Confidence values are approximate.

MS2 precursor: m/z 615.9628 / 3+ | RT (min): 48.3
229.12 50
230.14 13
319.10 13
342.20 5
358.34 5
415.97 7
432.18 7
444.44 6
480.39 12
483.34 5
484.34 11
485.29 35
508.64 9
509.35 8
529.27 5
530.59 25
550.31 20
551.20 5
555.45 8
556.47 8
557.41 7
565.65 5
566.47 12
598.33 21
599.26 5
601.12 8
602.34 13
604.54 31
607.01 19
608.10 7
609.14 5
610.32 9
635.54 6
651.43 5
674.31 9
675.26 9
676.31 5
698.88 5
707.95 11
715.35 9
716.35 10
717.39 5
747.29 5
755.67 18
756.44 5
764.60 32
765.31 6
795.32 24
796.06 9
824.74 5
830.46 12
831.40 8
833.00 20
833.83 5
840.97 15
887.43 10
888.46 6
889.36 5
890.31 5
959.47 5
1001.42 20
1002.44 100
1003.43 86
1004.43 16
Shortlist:
1. RVSASDVDEGNNGLIHY, very strong, 99%
Elemental formula: C77H120N24O29
Theoretical neutral mass: 1844.8653 Da
Intensity explained: 29%
Bonds covered: 9 of 16
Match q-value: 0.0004
Order taken from the database: R1-V2, S3-V7, D8-E9, G10-N11
Peaks accounted for: 319.10 y2 +HY | 432.18 y3 +I | 602.34 y5 +GL | 716.35 y6 +N | 887.43 y8 +GN | 444.44 y8++ | 566.47 y10++ +DE | 796.06 y15++ | 715.35 b7 | 358.34 b7++ | 959.47 b9 +DE | 480.39 b9++ | 651.43 b13++ | 764.60 b15++ +LI | 833.00 b16++ +H | 483.34 b5-H2O | 484.34 b5-NH3 | 598.33 b6-H2O | 698.88 b14-H2O++ | 508.64 y9++ or b10++ | 707.95 b14++ or y13-H2O++ | 830.46 y7 or b8 | 610.32 parent-H2O+++ | 717.39 y6 iso1 | 888.46 y8 iso1

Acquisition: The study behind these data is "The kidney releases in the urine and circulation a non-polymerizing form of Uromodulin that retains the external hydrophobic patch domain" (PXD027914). The material is from Homo sapiens. Sample conditions: method: Orbitrap Fusion Lumos, chymotrypsin digest, CID. The proteins underwent chymotrypsin digestion. The fragments were produced by CID. Fragments were measured at unit resolution, so match them within 0.5 m/z.